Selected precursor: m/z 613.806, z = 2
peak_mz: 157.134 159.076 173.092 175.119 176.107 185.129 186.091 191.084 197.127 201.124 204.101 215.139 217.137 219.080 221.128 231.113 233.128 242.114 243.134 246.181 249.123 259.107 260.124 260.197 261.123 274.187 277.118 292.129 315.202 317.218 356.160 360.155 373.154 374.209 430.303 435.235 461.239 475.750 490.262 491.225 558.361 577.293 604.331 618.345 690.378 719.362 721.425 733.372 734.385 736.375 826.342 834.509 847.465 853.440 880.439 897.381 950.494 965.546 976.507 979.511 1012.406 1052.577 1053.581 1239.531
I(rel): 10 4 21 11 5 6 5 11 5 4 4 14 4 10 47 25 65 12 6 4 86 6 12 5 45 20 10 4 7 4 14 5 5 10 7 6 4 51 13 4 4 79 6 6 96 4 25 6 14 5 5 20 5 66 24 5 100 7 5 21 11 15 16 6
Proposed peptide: EFPYLSSEVR
Match confidence: 0.99
Elemental formula: C56H83N13O18
Calculated monoisotopic mass: 1225.5979 Da
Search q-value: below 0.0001
Organism: Aquifex aeolicus
Peak annotations:
950.494 y8
690.378 y6
249.123 a2
577.293 y5
853.440 y7
233.128 internal-PY-CO
475.750 y8++
261.123 internal-PY
274.187 y2
356.160 b3-H2O
490.262 y4
175.119 y1
277.118 b2
374.209 internal-PYL
259.107 b2-H2O
201.124 internal-LS
461.239 internal-PYLS
Another precursor seems to contribute: TASMIYQLAVK [z=2] - b2 173.092, y2 246.181, b3 260.124, y3 317.218, y4 430.303, y5 558.361, y6 721.425, y7 834.509, y8 965.546, y9 1052.577

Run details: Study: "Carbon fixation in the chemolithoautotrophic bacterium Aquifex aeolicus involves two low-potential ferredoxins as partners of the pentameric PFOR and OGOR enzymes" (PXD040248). Sample species: Aquifex aeolicus. The sample: strain: VF5; material: cells; medium: SME mineral medium with thiosulfate under H2/CO2; time: late exponential phase; extract: total protein extract (5% SDS), S-Trap digestion. Proteins were proteolysed with trypsin. The instrument in this experiment was Q Exactive; ions were fragmented by HCD.